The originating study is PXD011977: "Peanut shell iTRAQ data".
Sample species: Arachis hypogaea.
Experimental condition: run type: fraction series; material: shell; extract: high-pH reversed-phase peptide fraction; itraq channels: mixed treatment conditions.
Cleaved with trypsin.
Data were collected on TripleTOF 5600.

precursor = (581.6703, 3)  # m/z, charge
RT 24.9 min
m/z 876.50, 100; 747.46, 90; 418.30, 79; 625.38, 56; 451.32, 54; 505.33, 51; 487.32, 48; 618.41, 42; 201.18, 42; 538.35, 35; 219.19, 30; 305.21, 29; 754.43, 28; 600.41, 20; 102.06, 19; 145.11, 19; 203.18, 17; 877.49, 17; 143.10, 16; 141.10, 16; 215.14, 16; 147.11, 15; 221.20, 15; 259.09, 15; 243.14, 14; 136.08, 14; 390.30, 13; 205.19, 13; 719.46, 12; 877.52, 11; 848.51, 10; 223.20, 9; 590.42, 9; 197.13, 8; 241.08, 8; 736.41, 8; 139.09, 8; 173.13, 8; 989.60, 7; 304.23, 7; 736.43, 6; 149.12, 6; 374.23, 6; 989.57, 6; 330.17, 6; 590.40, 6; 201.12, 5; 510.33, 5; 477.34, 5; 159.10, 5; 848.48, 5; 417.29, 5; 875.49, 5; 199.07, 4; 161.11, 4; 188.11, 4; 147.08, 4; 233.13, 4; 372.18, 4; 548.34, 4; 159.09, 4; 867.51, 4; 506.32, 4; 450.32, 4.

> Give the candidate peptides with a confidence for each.
- [iTRAQ8plex]-ISLEEIESSK[iTRAQ8plex] (99%)

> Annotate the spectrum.
876.50: b5
747.46: b4
418.30: b1
625.38: y3
451.32: y1
505.33: b2
487.32: b2-H2O
618.41: b3
538.35: y2
305.21: intact tag
754.43: y4
600.41: b3-H2O
102.06: immonium E
215.14: internal LE-CO
259.09: internal EE
243.14: internal LE
390.30: a1
719.46: a4
590.42: a3
241.08: internal EE-H2O
736.41: y4-H2O
173.13: internal SL-CO
989.57: b6
330.17: internal SLE
201.12: internal SL
477.34: a2
372.18: internal LEE
867.51: y5

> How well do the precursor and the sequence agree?
The error is -1.9 ppm relative to the theoretical m/z of 581.6714.

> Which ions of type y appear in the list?
y1, y2, y3, y4 and y5.

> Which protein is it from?
Ferredoxin--nitrite reductase, chloroplastic (Ahy_B10g103087, A0A444X377), residues 102 to 111.